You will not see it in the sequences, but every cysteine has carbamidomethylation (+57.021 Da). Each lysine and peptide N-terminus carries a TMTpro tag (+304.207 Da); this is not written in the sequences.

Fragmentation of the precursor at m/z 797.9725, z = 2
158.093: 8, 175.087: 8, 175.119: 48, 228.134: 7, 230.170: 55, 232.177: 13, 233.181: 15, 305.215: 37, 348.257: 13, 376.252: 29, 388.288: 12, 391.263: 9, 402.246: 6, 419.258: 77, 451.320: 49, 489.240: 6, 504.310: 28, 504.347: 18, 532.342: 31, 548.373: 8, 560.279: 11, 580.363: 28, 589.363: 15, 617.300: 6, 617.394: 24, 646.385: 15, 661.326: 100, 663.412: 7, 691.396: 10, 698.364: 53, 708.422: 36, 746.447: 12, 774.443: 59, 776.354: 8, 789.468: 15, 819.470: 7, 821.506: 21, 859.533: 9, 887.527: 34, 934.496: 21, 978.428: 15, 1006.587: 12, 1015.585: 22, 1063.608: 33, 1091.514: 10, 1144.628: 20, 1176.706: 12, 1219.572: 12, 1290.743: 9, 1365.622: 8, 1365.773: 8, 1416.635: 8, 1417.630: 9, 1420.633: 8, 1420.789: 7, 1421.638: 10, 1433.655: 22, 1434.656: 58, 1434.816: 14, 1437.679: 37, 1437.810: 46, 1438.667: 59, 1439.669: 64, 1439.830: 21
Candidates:
1) NIGGQIQEK: almost certain, 99%
Chemical formula: C57[13C]14H121N15[15N]4O21
Error: -1.9 ppm
Matched intensity: 38%
Backbone bonds with an ion: 8 of 8
Protein match: Protein unc-45 homolog A (UNC45A, Q9H3U1)
Protein's organism: Homo sapiens
Neutral mass: 1593.930 Da
Stretches of unproven order: none
Assignments:
ion	m/z
internal IGG	228.13
cleaved tag	305.22
a1	391.26
b1	419.26
y1	451.32
a2	504.35
b2	532.34
y2	580.36
b3	589.36
b4	646.39
y3-NH3	691.40
y3	708.42
a5	746.45
b5	774.44
parent-NH3++	789.47
y4	821.51
a6	859.53
b6	887.53
y6	1006.59
b7	1015.59
y7	1063.61
b8	1144.63

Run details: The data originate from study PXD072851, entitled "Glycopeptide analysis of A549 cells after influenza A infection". The sample: organism: Homo sapiens; influenza A virus; strain: A549; material: cells; fraction: F14. The protein sample was treated with trypsin for digestion. The spectra were recorded with HCD fragmentation.